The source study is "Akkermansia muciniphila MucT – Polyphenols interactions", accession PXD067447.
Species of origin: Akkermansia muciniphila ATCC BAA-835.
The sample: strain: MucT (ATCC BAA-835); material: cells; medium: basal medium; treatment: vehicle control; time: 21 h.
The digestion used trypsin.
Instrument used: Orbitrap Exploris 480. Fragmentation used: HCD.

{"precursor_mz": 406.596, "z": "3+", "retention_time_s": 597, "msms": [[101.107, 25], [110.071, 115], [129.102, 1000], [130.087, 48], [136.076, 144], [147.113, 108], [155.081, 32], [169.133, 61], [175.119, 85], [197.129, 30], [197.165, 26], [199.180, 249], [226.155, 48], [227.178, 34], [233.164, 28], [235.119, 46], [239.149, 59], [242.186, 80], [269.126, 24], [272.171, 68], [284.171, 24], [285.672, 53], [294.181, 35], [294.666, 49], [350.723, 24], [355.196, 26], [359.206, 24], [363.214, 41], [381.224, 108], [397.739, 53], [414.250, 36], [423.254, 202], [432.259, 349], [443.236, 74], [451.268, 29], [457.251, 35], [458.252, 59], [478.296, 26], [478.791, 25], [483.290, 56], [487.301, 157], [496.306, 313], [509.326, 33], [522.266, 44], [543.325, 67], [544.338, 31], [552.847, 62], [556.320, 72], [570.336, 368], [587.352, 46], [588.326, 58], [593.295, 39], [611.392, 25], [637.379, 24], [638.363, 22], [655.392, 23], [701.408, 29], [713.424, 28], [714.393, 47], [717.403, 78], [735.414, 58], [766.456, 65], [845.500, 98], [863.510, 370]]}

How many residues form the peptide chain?
Peptide length = 11 residues.

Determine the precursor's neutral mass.
1216.766 Da, calculated as (m/z − 1.00728) × 3.

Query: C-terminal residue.
That is lysine (K).

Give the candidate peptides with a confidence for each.
1. IIKPGTVKPHK [high]

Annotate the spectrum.
mz,ion
101.107,Imm-K
110.071,Imm-H
129.102,y1-H2O
130.087,y1-NH3
147.113,y1
155.081,int. PG
169.133,b3-H2O 2+
199.180,a2
226.155,int. KP
227.178,b2
235.119,int. PH
242.186,int. IK
284.171,y2
355.196,int. PGTV
363.214,y3-H2O
381.224,y3
423.254,y8-H2O 2+
432.259,y8 2+
483.290,int. PGTVK
487.301,y9-H2O 2+
496.306,y9 2+
544.338,y10-NH3 2+
552.847,y10 2+
766.456,y7
845.500,y8-H2O
863.510,y8